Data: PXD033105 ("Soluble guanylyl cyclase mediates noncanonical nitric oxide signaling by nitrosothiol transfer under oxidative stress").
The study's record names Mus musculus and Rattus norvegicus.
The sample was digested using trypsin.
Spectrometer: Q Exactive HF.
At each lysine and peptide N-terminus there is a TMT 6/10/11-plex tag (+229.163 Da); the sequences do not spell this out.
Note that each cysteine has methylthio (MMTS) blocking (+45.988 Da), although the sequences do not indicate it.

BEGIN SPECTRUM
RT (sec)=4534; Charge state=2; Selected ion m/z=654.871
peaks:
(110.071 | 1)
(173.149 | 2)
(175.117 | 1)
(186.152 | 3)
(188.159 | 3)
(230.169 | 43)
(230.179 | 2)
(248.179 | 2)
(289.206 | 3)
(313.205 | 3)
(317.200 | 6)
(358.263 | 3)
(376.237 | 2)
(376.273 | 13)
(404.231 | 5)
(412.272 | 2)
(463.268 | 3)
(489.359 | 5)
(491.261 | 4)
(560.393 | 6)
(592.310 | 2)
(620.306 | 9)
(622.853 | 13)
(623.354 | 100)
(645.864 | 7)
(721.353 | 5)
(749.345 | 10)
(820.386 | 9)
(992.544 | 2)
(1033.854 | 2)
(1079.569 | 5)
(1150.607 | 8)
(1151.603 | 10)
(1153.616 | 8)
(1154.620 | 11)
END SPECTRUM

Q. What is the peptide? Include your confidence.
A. {"SSSEEALK": "99%"}

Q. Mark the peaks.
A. tag ion (230.17); a1 (289.21); b1 (317.20); y1-H2O (358.26); a2 (376.24); y1 (376.27); b2 (404.23); a3 (463.27); y2 (489.36); b3 (491.26); y3 (560.39); a4 (592.31); b4 (620.31); precursor-H2O^2 (645.86); a5 (721.35); b5 (749.35); b6 (820.39); y7 (992.54)

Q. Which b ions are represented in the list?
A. b1, b2, b3, b4, b5 and b6.

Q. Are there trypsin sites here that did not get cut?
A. No missed sites.

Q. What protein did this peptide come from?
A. Anamorsin (Ciapin1, Q5XID1, Rattus norvegicus), residues 19 to 26.